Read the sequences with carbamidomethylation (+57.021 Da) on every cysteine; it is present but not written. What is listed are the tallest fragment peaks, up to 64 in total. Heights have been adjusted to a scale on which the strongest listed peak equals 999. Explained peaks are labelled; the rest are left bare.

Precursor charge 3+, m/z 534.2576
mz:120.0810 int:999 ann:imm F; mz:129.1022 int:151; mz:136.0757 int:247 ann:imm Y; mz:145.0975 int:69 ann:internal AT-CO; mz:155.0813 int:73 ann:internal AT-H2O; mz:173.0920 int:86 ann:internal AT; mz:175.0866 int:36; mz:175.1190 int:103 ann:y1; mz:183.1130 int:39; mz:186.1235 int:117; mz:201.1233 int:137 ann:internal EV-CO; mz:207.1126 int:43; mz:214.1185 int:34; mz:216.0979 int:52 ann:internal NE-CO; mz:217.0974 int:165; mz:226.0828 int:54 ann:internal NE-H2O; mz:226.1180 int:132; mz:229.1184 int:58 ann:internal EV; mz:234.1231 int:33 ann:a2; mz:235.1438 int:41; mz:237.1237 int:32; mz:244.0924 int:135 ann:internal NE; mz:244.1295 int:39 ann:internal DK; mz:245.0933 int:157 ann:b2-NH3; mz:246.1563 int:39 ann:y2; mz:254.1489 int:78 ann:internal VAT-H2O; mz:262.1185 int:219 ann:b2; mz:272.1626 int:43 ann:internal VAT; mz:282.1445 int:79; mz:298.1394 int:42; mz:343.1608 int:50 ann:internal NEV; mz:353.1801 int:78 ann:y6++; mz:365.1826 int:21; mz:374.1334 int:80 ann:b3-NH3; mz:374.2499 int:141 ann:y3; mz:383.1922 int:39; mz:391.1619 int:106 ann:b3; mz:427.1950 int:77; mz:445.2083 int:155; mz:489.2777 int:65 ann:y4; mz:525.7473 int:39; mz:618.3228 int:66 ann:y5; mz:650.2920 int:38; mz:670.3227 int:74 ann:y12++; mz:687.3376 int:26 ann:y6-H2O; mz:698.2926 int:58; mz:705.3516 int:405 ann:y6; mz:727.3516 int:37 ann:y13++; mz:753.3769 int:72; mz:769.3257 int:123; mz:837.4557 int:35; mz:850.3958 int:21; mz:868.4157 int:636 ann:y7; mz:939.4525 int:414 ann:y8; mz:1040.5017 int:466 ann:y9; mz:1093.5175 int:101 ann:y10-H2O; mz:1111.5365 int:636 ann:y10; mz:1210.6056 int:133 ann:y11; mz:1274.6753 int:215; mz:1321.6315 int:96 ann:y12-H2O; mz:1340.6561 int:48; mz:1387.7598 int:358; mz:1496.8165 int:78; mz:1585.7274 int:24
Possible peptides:
  FNEVATAYSEDKAR [99%]
Modifications: none
Theoretical neutral mass: 1599.7529 Da
Precursor mass error: -1.2 ppm
Matched intensity: 73%
Backbone bonds with an ion: 13 of 13
From protein: Peptidyl-prolyl cis-trans isomerase (NEMVEDRAFT_v1g119994, A7SIW4)
Protein positions: 41-54
Organism: Nematostella vectensis
Stretches of unproven order: none

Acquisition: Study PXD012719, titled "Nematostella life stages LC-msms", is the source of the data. The sample under study is from Nematostella vectensis. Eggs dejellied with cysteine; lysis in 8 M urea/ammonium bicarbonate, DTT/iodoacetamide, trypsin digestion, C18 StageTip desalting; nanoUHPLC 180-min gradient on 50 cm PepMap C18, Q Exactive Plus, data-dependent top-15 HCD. Proteins were subjected to digestion with trypsin. The software merged each recognised isotope cluster into one peak at charge 1.